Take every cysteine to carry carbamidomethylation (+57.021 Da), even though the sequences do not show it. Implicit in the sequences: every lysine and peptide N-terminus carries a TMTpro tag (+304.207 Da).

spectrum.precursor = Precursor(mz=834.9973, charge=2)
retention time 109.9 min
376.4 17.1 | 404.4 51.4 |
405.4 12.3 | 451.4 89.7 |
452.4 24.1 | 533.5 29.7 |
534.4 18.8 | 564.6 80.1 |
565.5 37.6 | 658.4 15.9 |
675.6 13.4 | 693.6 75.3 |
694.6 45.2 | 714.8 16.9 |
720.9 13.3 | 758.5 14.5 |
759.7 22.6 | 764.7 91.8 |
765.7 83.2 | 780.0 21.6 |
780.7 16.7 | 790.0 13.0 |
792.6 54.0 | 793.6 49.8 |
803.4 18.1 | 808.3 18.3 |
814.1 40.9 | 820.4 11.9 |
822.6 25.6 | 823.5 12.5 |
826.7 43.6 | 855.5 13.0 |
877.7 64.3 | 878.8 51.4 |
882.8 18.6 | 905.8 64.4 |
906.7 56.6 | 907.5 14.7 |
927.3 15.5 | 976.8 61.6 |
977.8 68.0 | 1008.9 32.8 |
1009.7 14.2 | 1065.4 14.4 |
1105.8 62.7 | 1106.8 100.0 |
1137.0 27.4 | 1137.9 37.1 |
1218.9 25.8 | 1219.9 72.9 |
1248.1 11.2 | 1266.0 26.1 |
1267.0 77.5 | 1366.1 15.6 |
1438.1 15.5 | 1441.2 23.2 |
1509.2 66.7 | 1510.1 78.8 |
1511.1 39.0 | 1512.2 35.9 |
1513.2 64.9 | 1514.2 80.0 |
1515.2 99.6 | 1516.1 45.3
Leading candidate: VECVLAELK [near certain]
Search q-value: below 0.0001
Precursor neutral mass: 1667.980 Da
Order not fixed by the main ion series: none
Ions assigned: 451.4 = y1+ | 564.6 = y2+ | 693.6 = y3+ | 764.7 = y4+ | 877.7 = y5+ | 976.8 = y6+ | 1137.0 = y7+ | 1266.0 = y8+ | 404.4 = b1+ | 533.5 = b2+ | 792.6 = b4+ | 905.8 = b5+ | 1105.8 = b7+ | 1218.9 = b8+ | 376.4 = a1+ | 675.6 = y3-H2O+ or b3-H2O+ | 405.4 = b1+ isotope | 452.4 = y1+ isotope | 565.5 = y2+ isotope

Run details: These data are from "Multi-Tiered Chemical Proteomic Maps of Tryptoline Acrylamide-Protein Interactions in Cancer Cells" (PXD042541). The material is from Homo sapiens. Proteolysis was carried out with trypsin. Fragmentation | CID. Low-resolution MS/MS; allow 0.5 m/z on fragment masses.